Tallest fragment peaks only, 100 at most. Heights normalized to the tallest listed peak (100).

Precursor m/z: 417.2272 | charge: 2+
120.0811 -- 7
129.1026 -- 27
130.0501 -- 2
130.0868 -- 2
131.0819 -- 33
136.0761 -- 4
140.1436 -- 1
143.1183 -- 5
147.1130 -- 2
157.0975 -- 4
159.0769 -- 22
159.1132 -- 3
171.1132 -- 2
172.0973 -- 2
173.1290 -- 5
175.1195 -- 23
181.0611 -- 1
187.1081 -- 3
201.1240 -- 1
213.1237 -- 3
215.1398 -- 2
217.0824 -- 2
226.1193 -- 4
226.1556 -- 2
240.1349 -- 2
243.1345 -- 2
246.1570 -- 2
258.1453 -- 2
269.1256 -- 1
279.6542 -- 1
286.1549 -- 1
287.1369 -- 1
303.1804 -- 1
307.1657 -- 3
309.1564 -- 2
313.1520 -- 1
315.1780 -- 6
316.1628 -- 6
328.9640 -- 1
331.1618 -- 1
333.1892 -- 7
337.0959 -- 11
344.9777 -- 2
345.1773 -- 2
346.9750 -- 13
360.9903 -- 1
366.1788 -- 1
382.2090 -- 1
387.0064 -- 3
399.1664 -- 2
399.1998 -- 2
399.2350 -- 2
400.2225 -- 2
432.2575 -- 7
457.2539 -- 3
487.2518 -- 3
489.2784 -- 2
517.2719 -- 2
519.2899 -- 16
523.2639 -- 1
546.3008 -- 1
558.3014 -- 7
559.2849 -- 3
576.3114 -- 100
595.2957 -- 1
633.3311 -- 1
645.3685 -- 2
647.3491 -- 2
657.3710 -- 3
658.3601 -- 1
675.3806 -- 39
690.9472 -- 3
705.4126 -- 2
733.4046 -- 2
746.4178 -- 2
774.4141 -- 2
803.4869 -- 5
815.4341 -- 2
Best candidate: SAVSSVGAR
Certainty: 0.98
Modifications: none
Elemental formula: C33H60N12O13
Precursor error: -0.5 ppm
Share of listed intensity explained: 64%
Bonds covered: 7 of 8
Neutral mass: 832.440 Da
Order not shown by the fragments: S5-V6
Identified fragments: 576.31: y_6, 675.38: y_7, 131.08: a_2, 129.10: internal VG-CO, 175.12: y_1, 159.08: b_2, 558.30: y_6-H2O, 143.12: internal AV-CO, 157.10: internal VG, 559.28: y_6-NH3, 159.11: internal VS-CO, 187.11: internal VS, 657.37: y_7-H2O, 345.18: b_4, 240.13: b_3-H2O, 171.11: internal AV, 746.42: y_8, 246.16: y_2, 258.15: b_3, 489.28: y_5, 303.18: y_3, 286.15: y_3-NH3, 279.65: y_6-H2O^2+, 658.36: y_7-NH3, 331.16: internal SSVG

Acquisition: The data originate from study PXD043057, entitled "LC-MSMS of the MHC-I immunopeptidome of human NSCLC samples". This one is from Homo sapiens. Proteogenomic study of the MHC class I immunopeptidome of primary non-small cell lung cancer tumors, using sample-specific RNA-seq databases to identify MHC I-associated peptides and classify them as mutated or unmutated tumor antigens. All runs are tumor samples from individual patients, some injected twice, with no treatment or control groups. Recorded for this sample: material: lung tumor tissue; clinical group: non-small cell lung carcinoma; extract: MHC class I immunoprecipitation (W6/32), eluted peptides. The samples were not digested with a protease. Instrument used: orbitrap.